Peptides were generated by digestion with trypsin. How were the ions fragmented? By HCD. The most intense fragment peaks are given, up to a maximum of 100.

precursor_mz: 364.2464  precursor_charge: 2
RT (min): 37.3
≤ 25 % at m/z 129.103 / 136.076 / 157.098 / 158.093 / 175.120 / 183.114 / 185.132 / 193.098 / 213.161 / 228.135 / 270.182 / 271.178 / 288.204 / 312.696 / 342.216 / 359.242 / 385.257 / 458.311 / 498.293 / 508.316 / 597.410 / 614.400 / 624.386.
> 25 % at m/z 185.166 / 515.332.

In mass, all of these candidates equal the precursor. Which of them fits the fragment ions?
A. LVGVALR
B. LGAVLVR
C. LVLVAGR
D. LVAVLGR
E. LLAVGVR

Chosen: A (LVGVALR).

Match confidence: 0.99
Fragment annotation:
- 515.332: y5
- 185.166: a2
- 614.400: y6
- 213.161: b2
- 175.120: y1
- 359.242: y3
- 228.135: int. GVA
- 342.216: y3-NH3
- 458.311: y4
- 271.178: y2-NH3
- 270.182: b3
- 129.103: int. VG-CO
- 157.098: int. VG
- 158.093: y1-NH3
- 288.204: y2